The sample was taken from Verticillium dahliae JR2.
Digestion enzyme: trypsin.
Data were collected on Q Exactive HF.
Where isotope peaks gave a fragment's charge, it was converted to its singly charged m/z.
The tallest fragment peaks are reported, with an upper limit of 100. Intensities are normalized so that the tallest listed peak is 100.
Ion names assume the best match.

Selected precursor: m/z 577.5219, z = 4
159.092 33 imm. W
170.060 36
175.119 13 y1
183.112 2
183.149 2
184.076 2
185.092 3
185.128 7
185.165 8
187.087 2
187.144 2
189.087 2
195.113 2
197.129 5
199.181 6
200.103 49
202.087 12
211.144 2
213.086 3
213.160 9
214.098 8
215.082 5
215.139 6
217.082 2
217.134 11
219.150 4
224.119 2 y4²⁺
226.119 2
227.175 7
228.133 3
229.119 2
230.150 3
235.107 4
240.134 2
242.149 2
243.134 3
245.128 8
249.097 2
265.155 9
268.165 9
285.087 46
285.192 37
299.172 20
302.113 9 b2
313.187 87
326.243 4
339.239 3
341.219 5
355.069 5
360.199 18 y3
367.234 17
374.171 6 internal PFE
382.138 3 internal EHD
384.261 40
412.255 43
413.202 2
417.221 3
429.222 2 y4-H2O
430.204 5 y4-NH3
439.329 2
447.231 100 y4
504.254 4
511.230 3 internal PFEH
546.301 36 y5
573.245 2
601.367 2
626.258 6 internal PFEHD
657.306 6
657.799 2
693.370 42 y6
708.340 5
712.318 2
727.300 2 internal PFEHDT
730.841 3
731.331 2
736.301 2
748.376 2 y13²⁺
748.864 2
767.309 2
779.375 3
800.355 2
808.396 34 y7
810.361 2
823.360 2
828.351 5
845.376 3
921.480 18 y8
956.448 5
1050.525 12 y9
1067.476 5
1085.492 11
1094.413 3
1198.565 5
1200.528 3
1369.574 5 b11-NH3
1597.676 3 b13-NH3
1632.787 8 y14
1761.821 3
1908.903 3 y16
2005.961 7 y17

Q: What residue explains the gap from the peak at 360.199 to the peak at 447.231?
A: Peak-to-peak difference 87.032; matches serine (S), residue mass 87.032.

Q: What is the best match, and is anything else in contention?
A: WDPFEHDTTKELDFVSGQR
How sure: confident

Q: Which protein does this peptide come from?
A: homogentisate 1,2-dioxygenase (BJF96_g32, A0AA44WT25), residues 108 to 126 (other genes whose proteins hold it: 1).

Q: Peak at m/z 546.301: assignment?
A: m/z 546.301 is labelled y5, which refers to the last 5 residues (VSGQR), charge 1+.